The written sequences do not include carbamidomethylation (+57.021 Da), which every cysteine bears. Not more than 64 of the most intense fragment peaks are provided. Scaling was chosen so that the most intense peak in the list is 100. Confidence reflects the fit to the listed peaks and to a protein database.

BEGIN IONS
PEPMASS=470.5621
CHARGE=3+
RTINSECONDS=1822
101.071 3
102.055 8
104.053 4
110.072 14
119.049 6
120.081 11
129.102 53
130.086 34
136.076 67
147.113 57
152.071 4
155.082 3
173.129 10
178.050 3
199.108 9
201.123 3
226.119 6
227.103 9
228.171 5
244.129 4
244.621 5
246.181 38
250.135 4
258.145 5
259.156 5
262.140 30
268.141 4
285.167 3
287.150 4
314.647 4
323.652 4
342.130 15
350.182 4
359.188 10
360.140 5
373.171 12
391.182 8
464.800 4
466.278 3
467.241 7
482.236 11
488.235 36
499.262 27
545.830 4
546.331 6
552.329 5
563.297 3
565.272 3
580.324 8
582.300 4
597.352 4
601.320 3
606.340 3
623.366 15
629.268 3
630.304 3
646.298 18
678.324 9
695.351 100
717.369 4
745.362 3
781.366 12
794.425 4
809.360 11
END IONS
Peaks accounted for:
147.11: y1 +K
262.14: y2 +D
391.18: y3 +E
488.24: y4 +P
244.62: y4^2
601.32: y5 +L
285.17: b2 +QR
499.26: b4 +VD
250.14: b4^2
646.30: b5 +M[+15.9949]
323.65: b5^2
809.36: b6 +Y
129.10: y1-H2O
130.09: y1-NH3
244.13: y2-H2O
373.17: y3-H2O
268.14: b2-NH3
482.24: b4-NH3
582.30: b5-CH4SO
629.27: b5-NH3
314.65: b5-H2O^2
745.36: b6-CH4SO
101.07: a1
781.37: a6
199.11: PE-CO internal
227.10: PE internal
342.13: PED internal
102.06: E immonium
104.05: M immonium
136.08: Y immonium
Likeliest peptide: QRVDM[+15.9949]YLPEDK
Assignment confidence: 99%
Precursor mass error: -0.8 ppm
Intensity explained: 59%
Cleavages seen: 8 of 10
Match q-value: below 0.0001
Source protein: Sucrase-isomaltase, intestinal (Sis, F8VQM5)
Position in protein: 766-776
Species: Mus musculus

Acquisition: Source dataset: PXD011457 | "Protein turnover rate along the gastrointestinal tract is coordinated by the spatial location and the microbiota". Source species: Mus musculus. Sample details: fraction: SAX fraction pH 3. Proteins were digested with trypsin. Fragmentation by HCD.